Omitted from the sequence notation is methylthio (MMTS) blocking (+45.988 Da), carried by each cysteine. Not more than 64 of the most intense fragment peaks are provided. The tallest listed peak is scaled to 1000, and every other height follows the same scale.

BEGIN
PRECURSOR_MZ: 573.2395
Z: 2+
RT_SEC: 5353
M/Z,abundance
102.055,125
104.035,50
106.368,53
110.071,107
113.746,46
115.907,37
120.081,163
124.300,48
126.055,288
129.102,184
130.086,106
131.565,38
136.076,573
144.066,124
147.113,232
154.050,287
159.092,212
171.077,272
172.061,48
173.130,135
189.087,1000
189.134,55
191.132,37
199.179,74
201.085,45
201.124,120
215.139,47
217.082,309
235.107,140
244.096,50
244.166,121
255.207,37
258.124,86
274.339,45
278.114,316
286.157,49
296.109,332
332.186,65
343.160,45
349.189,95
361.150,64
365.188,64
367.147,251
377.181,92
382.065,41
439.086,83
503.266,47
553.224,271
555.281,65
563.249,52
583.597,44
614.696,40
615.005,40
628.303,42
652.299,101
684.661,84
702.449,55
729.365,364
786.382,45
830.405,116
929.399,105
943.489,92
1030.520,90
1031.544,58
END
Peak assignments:
- 102.055: E immonium
- 129.102: y1-18
- 130.086: y1-17
- 136.076: Y immonium
- 147.113: y1
- 159.092: W immonium
- 189.087: a2
- 217.082: b2
- 258.124: WA internal
- 278.114: GGY internal
- 286.157: VW internal
- 296.109: y2
- 367.147: y3
- 377.181: GGYV internal
- 553.224: y4
- 652.299: y5
- 929.399: y8
Call: SEGGYVWACK [0.99]
Modifications: only the fixed ones
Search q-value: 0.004
Observed mass: 1144.464 Da

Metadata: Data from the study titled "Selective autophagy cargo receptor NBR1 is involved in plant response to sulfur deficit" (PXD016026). Taxonomy: Arabidopsis thaliana. The enzyme used for digestion was trypsin. Fragmentation was carried out by HCD, with LTQ Orbitrap Velos as the instrument.